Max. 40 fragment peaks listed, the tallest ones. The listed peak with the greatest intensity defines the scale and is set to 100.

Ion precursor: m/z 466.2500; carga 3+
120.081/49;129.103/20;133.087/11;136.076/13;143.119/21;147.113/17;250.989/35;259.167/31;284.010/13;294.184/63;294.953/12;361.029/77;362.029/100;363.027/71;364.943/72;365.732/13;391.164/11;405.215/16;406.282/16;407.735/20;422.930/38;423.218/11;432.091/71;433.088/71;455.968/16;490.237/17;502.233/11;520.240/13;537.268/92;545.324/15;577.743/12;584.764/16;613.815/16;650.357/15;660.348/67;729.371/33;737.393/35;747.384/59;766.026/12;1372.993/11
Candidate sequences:
#1 (ac)-RKFADSLNEFK, probable
Modified residues: acetylation on the N-terminus | Share of listed intensity explained: 39% | Bond coverage: 6 of 10 | Protein match: Rho GTPase-activating protein 26 (ARHGAP26, Q9UNA1) | Species: Homo sapiens | Precursor neutral mass: 1395.728 Da
Fragment ions:
y1: 147.113
y2: 294.184
y4: 537.268
y5: 650.357
y6: 737.393
b4: 545.324
b5: 660.348
b6: 747.384
y1-H2O: 129.103
y3-H2O: 405.215
y4-NH3: 520.240
b6-H2O: 729.371
internal NEF: 391.164
Imm-F: 120.081

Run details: The sample comes from Homo sapiens. The enzyme used for digestion was trypsin. For these spectra the fragmentation method was HCD.